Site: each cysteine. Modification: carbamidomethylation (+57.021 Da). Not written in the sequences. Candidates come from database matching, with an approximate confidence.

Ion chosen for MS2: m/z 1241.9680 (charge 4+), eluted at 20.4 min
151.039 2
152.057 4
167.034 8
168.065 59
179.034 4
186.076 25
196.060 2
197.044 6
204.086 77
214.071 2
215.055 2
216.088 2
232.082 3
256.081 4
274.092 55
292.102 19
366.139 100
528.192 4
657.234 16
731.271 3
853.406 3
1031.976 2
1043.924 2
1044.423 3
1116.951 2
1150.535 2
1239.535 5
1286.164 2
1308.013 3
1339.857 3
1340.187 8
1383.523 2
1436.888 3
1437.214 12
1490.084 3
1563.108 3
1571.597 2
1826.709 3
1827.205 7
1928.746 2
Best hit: GPN(HexNAc6Hex7Fuc1NeuAc2)CSEPECPGNCHLR (90%)
PTMs: an N-glycan of composition HexNAc6Hex7Fuc1NeuAc2 on N3
Mass error: -0.6 ppm
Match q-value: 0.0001
Measured neutral mass: 4963.843 Da
Order taken from the database: P2-E6, P7-C9, P10-R16
Assigned peaks: ox HexHexNAc at 366.139, ox HexNAc at 204.086, ox HexNAc-2H2O at 168.065, ox NeuAc-H2O at 274.092, ox HexNAc-H2O at 186.076, ox NeuAc at 292.102, ox HexHexNAcNeuAc at 657.234, y10 at 1239.535, ox Hex2HexNAc at 528.192, Y1++ isotope at 1044.423, y7 at 853.406, y15 at 1826.709, Y1+Fuc++ at 1116.951, Y1++ at 1043.924

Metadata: The digestion used trypsin. The fragmentation method was HCD.